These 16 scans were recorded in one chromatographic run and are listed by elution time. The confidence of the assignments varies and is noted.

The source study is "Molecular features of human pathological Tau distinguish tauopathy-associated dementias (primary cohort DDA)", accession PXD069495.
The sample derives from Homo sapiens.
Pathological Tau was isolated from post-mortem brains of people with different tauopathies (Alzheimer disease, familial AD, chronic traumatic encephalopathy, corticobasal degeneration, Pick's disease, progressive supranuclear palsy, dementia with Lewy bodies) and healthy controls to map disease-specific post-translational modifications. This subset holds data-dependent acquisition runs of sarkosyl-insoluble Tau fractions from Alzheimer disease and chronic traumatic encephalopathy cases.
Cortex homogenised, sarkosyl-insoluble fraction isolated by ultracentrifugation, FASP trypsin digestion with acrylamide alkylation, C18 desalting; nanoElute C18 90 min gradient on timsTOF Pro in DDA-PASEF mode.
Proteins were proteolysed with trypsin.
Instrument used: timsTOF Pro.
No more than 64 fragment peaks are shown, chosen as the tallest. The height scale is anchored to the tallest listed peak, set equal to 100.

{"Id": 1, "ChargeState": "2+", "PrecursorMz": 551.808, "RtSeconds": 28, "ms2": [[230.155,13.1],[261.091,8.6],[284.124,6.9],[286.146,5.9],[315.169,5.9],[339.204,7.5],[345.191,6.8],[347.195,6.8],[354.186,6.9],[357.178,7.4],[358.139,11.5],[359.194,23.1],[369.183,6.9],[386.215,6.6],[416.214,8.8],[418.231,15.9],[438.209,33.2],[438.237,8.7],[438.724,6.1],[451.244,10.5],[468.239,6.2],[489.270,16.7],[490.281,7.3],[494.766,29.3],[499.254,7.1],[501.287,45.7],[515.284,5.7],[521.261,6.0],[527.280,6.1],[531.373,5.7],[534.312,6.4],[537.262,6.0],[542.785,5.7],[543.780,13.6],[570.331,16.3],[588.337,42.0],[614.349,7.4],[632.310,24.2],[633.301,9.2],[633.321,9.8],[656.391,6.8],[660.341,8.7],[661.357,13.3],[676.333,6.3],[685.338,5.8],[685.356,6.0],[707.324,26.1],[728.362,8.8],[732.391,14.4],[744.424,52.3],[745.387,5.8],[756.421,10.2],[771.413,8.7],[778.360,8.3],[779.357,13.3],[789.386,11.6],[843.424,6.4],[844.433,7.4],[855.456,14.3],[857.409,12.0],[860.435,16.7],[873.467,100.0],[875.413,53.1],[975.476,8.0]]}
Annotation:
347.20 → y_4
418.23 → y_5
489.27 → y_6
588.34 → y_7
744.42 → y_9
359.19 → b_4
515.28 → b_6
614.35 → b_7
756.42 → b_9
570.33 → y_7-H2O
315.17 → internal GTVG
Assignment: LSGTVGVAAVTAG
Estimated probability: 0.55
Precursor neutral mass: 1101.601 Da

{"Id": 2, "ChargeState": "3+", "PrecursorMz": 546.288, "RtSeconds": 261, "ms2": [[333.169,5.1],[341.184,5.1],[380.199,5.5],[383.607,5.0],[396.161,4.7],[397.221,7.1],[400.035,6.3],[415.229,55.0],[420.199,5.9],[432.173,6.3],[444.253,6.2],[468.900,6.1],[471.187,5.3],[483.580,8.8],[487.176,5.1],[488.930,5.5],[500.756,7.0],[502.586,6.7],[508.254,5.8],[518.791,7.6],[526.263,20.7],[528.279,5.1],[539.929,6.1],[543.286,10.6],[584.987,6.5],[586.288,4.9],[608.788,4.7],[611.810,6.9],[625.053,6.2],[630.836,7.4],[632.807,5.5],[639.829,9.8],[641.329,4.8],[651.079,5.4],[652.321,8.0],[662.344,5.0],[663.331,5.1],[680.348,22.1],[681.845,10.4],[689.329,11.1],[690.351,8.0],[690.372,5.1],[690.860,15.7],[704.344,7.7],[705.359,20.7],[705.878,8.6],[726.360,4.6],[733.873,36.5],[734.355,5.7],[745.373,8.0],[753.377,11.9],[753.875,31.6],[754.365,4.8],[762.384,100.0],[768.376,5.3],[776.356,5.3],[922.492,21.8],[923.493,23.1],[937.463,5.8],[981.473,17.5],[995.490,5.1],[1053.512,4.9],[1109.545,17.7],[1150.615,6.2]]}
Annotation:
415.23 → y_5
543.29 → y_6
680.35 → y_7
922.49 → y_8
639.83 → y_11++
690.35 → y_12++
733.87 → y_13++
762.38 → y_14++
611.81 → b_10++
526.26 → y_6-NH3
663.33 → y_7-NH3
630.84 → y_11-H2O++
681.85 → y_12-NH3++
753.38 → y_14-H2O++
753.88 → y_14-NH3++
341.18 → b_4-H2O
420.20 → internal HQPG
432.17 → internal STEN
923.49 → y_8 M+1
Assignment: IGSTENLK[GG]HQPGGGK
Estimated probability: 0.90
Backbone bonds with an ion: 8 of 14
Protein's organism: Homo sapiens
Precursor neutral mass: 1635.842 Da
Order not shown by the fragments: E5-L7, P11-K15

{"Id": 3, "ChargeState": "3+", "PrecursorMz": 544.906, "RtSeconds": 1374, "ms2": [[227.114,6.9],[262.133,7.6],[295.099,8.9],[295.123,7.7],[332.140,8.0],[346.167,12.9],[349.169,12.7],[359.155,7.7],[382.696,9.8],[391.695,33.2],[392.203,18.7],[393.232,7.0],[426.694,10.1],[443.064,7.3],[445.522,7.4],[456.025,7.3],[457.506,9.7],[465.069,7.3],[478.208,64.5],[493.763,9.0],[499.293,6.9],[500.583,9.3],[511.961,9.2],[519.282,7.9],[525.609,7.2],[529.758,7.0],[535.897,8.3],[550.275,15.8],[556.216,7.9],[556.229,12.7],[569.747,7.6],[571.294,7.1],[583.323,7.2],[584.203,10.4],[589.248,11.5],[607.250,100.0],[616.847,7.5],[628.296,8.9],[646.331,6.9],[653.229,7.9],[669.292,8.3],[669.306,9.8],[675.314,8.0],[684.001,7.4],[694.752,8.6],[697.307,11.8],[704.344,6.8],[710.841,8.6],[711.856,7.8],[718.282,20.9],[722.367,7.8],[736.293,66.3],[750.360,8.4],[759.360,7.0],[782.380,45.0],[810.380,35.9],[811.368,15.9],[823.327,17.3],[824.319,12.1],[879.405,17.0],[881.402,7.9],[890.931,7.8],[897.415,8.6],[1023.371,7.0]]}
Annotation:
349.17 → y_2
478.21 → y_3
607.25 → y_4
736.29 → y_5
823.33 → y_6
810.38 → b_7
897.42 → b_8
332.14 → y_2-NH3
589.25 → y_4-H2O
295.12 → y_4-H2O++
718.28 → y_5-H2O
694.75 → y_11-H2O++
879.41 → b_8-H2O
782.38 → a_7
Assignment: IIHED[Dehydrated]GYSEEEC[Propionamide]R
Estimated probability: 0.20
Alternatives: IIHE[Dehydrated]DGYSEEEC[Propionamide]R - 0.15
These differ only in where the modification sits.
Precursor neutral mass: 1631.696 Da

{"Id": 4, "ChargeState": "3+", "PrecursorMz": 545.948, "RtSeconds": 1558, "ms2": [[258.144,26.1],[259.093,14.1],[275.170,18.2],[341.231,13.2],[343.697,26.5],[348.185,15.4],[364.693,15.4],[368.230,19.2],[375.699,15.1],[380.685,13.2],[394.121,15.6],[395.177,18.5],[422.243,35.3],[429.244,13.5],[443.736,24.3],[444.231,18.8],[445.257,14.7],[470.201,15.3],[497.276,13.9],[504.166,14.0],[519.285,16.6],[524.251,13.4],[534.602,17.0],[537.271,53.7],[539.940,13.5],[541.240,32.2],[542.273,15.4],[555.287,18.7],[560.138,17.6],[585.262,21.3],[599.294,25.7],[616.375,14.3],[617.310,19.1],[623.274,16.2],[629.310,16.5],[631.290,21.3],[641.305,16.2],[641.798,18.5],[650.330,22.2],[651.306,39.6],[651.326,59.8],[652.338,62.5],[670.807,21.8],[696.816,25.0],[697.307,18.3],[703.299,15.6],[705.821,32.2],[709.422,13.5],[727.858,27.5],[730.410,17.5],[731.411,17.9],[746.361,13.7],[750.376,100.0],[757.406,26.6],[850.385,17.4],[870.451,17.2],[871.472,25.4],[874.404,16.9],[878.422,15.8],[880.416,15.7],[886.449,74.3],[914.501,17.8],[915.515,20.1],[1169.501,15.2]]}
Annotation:
275.17 → y_2
422.24 → y_3
537.27 → y_4
651.31 → y_5
750.38 → y_6
375.70 → y_6++
757.41 → b_6
886.45 → b_7
443.74 → b_7++
258.14 → y_2-NH3
368.23 → b_3-H2O
599.29 → b_10-NH3++
539.94 → prec-H2O+++
Assignment: KKELEEEVNN[Deamidated]FQK
Estimated probability: 0.95
Backbone bonds with an ion: 6 of 12
Protein's organism: Homo sapiens
Precursor neutral mass: 1634.822 Da
Order not shown by the fragments: K1-E6, Q12-K13

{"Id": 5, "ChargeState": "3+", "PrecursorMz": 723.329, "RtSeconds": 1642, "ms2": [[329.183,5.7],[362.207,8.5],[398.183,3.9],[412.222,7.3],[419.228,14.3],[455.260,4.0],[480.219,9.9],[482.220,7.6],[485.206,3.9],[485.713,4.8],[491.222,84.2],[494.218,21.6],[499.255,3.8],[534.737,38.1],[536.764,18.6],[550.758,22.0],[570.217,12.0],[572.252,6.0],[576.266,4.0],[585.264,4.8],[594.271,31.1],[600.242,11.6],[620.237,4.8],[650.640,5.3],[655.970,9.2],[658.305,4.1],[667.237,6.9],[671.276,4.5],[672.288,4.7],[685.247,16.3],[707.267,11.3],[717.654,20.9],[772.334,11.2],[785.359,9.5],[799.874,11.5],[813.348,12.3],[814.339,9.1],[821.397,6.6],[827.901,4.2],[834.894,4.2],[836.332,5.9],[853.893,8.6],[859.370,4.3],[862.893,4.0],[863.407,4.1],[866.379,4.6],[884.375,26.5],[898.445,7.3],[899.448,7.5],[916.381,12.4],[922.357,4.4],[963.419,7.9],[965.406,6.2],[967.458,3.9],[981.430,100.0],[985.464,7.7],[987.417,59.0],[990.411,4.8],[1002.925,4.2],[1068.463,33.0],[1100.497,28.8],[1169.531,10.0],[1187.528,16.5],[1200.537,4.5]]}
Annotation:
362.21 → y_3
419.23 → y_4
570.22 → y_5
685.25 → y_6
813.35 → y_7
884.38 → y_8
981.43 → y_9
491.22 → y_9++
1068.46 → y_10
534.74 → y_10++
655.97 → y_19+++
600.24 → b_5
671.28 → b_6
772.33 → b_7
859.37 → b_8
916.38 → b_9
987.42 → b_10
494.22 → b_10++
1100.50 → b_11
550.76 → b_11++
1187.53 → b_12
594.27 → b_12++
799.87 → b_16++
667.24 → y_6-H2O
866.38 → y_8-H2O
963.42 → y_9-H2O
482.22 → y_9-H2O++
485.21 → b_10-H2O++
1169.53 → b_12-H2O
585.26 → b_12-H2O++
1002.93 → b_20-NH3++
717.65 → prec-NH3+++
329.18 → internal SGAL
398.18 → internal PYH
412.22 → internal PAKD
620.24 → internal PAKDC[Trioxidation]G
Assignment: SDPYHATSGALSPAKDC[Trioxidation]GSQK
Estimated probability: 0.90
Backbone bonds with an ion: 15 of 20
Protein's organism: Homo sapiens
Precursor neutral mass: 2166.965 Da
Order not shown by the fragments: S1-D2, P3-H5, S19-K21

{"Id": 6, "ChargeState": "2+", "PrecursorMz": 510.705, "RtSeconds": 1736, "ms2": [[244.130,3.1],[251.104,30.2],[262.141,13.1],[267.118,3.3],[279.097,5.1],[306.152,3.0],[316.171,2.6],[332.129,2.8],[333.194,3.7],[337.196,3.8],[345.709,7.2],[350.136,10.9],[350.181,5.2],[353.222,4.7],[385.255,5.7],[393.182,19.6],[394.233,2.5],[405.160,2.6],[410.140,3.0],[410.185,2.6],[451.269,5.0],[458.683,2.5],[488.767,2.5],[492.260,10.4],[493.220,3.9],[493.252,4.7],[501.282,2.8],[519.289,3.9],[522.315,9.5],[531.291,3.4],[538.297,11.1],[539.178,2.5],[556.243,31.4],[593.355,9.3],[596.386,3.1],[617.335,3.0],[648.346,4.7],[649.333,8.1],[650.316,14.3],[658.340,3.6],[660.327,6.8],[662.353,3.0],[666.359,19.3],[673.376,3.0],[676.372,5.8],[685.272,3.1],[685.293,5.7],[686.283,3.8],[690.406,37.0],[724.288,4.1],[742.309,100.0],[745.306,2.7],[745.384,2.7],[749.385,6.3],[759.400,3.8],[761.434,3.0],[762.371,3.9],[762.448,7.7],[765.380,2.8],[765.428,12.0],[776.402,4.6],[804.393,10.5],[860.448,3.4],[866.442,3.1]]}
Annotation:
262.14 → y_2
393.18 → y_3
556.24 → y_4
685.29 → y_5
742.31 → y_6
279.10 → b_2
244.13 → y_2-H2O
724.29 → y_6-H2O
251.10 → a_2
350.14 → internal YGE
410.14 → internal YMD
539.18 → internal EYMD
Assignment: DYGEYMDK
Estimated probability: 0.99
Backbone bonds with an ion: 5 of 7
Protein's organism: Homo sapiens
Precursor neutral mass: 1019.395 Da
Order not shown by the fragments: D1-Y2, D7-K8

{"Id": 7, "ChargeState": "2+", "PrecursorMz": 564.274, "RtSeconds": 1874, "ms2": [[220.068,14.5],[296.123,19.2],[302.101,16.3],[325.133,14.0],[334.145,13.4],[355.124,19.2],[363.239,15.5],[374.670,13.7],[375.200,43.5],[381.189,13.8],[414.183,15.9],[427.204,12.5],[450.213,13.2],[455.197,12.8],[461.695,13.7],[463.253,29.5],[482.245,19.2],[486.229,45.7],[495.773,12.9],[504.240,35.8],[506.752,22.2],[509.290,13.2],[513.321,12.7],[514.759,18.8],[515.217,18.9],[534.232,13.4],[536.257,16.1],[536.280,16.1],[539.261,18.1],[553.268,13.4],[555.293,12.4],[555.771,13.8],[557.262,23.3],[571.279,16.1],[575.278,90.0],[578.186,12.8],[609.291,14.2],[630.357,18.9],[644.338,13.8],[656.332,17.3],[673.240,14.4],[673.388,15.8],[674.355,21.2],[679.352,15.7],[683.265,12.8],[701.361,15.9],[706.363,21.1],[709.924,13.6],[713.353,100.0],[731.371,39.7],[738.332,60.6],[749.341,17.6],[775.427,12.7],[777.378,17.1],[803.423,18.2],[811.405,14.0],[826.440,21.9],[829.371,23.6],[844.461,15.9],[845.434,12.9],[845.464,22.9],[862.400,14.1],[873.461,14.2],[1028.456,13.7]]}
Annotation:
375.20 → y_3
504.24 → y_4
575.28 → y_5
674.36 → y_6
731.37 → y_7
844.46 → y_8
506.75 → y_10++
553.27 → b_6
486.23 → y_4-H2O
557.26 → y_5-H2O
656.33 → y_6-H2O
713.35 → y_7-H2O
826.44 → y_8-H2O
Assignment: DAD[Dehydrated]IGVAEAER
Estimated probability: 0.35
Alternatives: D[Dehydrated]ADIGVAEAER - 0.30; DADIGVAE[Dehydrated]AER - 0.05
These differ only in where the modification sits.
Precursor neutral mass: 1126.533 Da

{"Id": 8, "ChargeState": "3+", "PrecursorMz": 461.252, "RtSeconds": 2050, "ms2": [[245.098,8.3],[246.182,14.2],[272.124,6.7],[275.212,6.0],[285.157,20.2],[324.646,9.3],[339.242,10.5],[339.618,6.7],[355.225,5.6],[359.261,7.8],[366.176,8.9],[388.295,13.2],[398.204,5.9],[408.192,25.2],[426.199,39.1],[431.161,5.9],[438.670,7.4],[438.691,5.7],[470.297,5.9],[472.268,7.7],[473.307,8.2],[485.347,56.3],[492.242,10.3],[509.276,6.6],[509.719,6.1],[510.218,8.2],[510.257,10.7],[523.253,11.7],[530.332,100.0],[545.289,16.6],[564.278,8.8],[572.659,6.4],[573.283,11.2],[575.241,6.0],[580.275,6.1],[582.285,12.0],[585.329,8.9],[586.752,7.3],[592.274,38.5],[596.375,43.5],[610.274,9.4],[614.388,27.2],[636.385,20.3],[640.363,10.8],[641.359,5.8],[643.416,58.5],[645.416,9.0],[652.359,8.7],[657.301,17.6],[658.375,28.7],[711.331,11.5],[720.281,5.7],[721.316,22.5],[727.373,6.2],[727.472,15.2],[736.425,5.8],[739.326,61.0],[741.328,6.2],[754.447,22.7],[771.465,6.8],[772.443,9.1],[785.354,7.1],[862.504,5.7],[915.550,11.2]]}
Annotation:
246.18 → y_2
359.26 → y_3
473.31 → y_4
530.33 → y_5
643.42 → y_6
772.44 → y_7
426.20 → b_4
523.25 → b_5
610.27 → b_6
739.33 → b_7
754.45 → y_7-H2O
408.19 → b_4-H2O
592.27 → b_6-H2O
721.32 → b_7-H2O
398.20 → a_4
582.29 → a_6
711.33 → a_7
285.16 → internal IGN
Assignment: [Glu->pyro-Glu]-EGKEPSEIGNLVK
Estimated probability: 0.70
Precursor neutral mass: 1380.734 Da

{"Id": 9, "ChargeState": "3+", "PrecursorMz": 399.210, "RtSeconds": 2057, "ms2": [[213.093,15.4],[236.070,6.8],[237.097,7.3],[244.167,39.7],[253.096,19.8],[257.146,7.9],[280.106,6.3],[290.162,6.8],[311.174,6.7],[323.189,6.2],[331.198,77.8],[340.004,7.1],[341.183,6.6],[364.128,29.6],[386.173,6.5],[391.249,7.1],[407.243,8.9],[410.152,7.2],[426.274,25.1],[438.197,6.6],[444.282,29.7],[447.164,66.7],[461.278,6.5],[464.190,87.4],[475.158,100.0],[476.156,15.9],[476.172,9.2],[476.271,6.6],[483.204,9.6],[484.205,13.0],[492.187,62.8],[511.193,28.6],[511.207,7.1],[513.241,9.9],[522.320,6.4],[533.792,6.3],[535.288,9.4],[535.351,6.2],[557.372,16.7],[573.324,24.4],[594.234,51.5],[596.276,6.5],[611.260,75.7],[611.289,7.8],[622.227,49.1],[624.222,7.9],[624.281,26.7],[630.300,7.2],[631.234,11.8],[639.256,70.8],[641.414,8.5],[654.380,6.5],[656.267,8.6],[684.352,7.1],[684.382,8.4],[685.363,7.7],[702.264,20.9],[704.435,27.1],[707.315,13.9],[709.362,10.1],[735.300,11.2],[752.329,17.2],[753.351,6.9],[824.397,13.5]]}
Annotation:
244.17 → y_2
331.20 → y_3
444.28 → y_4
557.37 → y_5
704.44 → y_6
533.79 → y_9++
492.19 → b_4
639.26 → b_5
752.33 → b_6
426.27 → y_4-H2O
475.16 → b_4-NH3
622.23 → b_5-NH3
735.30 → b_6-NH3
464.19 → a_4
611.26 → a_5
461.28 → internal FLIS
Assignment: EQD[Dehydrated]HFLISPK
Estimated probability: 0.75
Alternatives: E[Dehydrated]QDHFLISPK - 0.10
These differ only in where the modification sits.
Protein's organism: Homo sapiens
Precursor neutral mass: 1194.608 Da

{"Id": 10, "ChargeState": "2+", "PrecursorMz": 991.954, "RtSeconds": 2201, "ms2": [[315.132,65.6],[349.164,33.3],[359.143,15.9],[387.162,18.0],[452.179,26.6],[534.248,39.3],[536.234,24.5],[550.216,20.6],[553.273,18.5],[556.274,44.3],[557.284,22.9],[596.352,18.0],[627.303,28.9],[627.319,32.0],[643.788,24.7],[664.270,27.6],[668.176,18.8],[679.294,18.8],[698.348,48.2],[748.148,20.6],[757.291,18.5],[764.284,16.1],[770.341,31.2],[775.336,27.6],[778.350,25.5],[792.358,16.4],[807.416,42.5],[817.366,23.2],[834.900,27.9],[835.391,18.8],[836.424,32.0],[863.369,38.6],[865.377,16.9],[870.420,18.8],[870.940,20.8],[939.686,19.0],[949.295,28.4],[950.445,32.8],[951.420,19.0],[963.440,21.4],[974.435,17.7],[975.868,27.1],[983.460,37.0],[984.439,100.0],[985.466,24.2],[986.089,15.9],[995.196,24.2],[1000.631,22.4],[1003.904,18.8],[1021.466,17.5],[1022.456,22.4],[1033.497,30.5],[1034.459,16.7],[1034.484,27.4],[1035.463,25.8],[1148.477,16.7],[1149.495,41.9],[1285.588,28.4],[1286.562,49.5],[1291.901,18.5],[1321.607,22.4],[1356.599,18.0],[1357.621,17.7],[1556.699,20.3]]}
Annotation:
349.16 → y_2
534.25 → y_4
863.37 → y_7
1148.48 → y_10
1356.60 → y_12
778.35 → y_14++
834.90 → y_15++
870.42 → y_16++
315.13 → b_3
556.27 → b_5
627.30 → b_6
698.35 → b_7
835.39 → b_8
950.45 → b_9
1021.47 → b_10
807.42 → a_8
Assignment: NEAIQAAHDAVAQ[Deamidated]EGQC[Propionamide]R
Estimated probability: 0.65
Alternatives: NEAIQAAHDAVAQEGQ[Deamidated]C[Propionamide]R - 0.20
These differ only in where the modification sits.
Protein's organism: Homo sapiens
Precursor neutral mass: 1981.893 Da

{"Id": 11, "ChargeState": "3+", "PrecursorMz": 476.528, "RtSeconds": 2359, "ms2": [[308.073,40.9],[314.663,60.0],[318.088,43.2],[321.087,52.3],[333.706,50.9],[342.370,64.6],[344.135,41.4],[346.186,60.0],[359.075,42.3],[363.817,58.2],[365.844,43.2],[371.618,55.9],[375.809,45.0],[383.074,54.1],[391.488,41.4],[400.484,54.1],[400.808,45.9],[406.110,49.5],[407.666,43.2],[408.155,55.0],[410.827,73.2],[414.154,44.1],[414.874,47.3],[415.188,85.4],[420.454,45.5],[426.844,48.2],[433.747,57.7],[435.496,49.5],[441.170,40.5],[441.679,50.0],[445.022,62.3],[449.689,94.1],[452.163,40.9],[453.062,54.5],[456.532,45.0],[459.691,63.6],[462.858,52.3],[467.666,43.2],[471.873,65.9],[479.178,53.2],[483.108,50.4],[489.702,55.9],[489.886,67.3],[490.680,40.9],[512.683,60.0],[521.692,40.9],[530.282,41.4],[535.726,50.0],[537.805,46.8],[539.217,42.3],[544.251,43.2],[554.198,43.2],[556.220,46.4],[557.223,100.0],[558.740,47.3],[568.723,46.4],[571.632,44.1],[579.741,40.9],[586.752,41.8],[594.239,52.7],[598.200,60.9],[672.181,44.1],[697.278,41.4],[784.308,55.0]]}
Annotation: no ion series assigned
Assignment: not identified
Precursor neutral mass: 1426.562 Da

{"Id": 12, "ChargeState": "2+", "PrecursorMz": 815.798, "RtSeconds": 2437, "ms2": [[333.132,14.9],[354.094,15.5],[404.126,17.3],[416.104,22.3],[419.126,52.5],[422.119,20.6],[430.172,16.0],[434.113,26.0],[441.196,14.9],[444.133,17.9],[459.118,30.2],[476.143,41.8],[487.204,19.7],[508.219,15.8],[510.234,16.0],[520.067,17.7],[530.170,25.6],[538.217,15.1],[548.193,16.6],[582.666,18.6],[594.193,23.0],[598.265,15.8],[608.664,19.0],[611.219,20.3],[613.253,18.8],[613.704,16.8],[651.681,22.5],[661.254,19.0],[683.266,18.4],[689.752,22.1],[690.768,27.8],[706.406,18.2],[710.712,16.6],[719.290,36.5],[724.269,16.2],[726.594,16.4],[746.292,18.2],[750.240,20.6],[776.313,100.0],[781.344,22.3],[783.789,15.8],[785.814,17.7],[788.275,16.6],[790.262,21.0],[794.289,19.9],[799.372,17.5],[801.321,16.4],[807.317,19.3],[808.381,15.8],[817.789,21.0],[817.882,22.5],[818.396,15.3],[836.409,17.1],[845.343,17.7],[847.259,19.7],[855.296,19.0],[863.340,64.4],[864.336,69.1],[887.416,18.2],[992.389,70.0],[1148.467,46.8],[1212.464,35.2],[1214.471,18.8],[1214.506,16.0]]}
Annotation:
719.29 → y_5
776.31 → y_6
863.34 → y_7
992.39 → y_8
1212.46 → y_10
419.13 → b_3
476.14 → b_4
855.30 → b_7
845.34 → y_7-H2O
750.24 → b_6-H2O
864.34 → y_7 M+1
Assignment: C[Propionamide]DEGYESGFMM[Dioxidation]MK
Estimated probability: 0.35
Alternatives: C[Propionamide]DEGYESGFM[Dioxidation]MMK - 0.30; C[Propionamide]DEGYESGFMMM[Dioxidation]K - 0.25
These differ only in where the modification sits.
Protein's organism: Homo sapiens
Precursor neutral mass: 1629.581 Da

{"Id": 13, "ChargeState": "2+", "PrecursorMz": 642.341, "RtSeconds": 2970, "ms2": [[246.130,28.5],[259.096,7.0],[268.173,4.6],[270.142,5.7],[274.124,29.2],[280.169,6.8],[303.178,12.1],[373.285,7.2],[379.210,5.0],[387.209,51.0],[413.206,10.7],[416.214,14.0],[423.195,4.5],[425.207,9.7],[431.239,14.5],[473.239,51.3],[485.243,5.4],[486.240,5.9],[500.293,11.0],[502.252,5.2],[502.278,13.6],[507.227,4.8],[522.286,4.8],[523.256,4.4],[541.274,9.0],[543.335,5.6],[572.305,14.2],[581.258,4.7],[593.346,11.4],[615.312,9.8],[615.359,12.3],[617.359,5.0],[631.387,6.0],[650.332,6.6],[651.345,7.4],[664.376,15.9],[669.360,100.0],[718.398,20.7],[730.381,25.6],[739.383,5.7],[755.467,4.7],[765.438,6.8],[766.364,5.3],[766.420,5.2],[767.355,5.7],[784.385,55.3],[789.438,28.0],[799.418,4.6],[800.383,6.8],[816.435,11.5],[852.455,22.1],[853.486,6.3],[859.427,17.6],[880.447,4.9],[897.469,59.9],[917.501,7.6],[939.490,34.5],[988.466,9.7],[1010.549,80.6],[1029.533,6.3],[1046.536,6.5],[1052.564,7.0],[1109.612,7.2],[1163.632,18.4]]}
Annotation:
379.21 → y_3
593.35 → y_5
664.38 → y_6
765.44 → y_7
852.46 → y_8
939.49 → y_9
1052.56 → y_10
413.21 → b_4-H2O
Assignment: ETISSTATLGFR isolated at M+1
Estimated probability: 0.90
Backbone bonds with an ion: 7 of 11
Protein's organism: Homo sapiens
Precursor neutral mass: 1282.667 Da (M+1 peak)
Order not shown by the fragments: E1-T2, T8-L9, G10-R12

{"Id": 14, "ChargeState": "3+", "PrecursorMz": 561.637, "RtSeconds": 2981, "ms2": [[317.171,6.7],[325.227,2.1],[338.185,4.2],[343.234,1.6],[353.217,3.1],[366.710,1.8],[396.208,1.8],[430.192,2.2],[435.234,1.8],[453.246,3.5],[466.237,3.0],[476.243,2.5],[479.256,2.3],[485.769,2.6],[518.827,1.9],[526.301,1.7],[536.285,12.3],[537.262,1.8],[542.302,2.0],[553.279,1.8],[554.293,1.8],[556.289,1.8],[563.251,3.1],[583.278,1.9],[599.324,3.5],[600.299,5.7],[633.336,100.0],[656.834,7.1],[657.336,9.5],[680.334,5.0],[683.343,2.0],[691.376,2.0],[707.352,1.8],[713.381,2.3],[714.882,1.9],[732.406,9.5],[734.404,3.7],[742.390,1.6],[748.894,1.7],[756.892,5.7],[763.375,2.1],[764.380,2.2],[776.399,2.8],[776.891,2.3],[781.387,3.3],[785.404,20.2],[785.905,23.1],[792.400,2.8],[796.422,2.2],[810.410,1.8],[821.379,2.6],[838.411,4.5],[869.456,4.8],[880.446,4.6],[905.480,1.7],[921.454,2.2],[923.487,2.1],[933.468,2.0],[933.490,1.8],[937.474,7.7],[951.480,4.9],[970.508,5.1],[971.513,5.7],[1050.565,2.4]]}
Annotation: no ion series assigned
Assignment: none found
Precursor neutral mass: 1681.889 Da

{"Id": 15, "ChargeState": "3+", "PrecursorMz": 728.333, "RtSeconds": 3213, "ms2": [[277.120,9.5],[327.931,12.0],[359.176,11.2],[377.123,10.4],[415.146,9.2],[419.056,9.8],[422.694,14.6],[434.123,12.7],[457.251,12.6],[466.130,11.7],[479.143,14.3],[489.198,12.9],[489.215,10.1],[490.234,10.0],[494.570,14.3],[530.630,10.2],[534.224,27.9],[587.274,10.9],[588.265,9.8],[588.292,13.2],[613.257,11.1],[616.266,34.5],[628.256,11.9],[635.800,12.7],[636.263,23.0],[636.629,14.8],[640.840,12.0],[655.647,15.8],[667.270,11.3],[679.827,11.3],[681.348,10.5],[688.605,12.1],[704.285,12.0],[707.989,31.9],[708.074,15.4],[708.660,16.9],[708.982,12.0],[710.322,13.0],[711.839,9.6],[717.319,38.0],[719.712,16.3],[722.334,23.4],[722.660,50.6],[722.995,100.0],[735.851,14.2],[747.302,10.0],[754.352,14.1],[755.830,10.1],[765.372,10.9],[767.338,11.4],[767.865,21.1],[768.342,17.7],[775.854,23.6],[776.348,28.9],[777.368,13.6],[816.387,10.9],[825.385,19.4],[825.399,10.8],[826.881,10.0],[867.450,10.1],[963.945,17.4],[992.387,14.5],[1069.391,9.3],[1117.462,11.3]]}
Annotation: no ion series assigned
Assignment: none found
Precursor neutral mass: 2181.977 Da

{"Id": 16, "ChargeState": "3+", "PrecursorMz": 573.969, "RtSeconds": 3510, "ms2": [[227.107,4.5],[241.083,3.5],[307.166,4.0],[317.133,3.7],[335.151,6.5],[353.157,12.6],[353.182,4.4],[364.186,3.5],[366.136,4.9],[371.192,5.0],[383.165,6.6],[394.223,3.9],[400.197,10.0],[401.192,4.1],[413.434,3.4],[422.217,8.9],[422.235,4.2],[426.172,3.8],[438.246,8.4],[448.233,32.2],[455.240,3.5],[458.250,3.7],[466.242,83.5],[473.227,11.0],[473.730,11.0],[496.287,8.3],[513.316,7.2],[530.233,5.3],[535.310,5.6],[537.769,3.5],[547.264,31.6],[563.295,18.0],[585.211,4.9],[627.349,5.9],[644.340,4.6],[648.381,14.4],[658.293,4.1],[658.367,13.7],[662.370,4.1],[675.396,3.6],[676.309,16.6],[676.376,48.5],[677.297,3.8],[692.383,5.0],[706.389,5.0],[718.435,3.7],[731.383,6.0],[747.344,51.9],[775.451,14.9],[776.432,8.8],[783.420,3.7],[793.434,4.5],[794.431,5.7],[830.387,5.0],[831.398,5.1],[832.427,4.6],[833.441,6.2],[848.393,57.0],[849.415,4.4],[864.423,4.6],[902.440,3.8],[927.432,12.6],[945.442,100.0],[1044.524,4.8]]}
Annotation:
400.20 → y_3
547.26 → y_4
676.31 → y_5
747.34 → y_6
848.39 → y_7
945.44 → y_8
473.23 → y_8++
1044.52 → y_9
353.16 → b_4
466.24 → b_5
563.30 → b_6
676.38 → b_7
775.45 → b_8
383.17 → y_3-NH3
530.23 → y_4-NH3
658.29 → y_5-H2O
830.39 → y_7-H2O
927.43 → y_8-H2O
335.15 → b_4-H2O
448.23 → b_5-H2O
658.37 → b_7-H2O
438.25 → a_5
648.38 → a_7
473.73 → y_8++ M+1
831.40 → y_7-H2O M+1
Assignment: HGGTIPIVPTAEFQD[Dehydrated]R
Estimated probability: 0.85
Backbone bonds with an ion: 10 of 15
Protein's organism: Homo sapiens
Precursor neutral mass: 1718.885 Da
Order not shown by the fragments: H1-T4, Q14-R16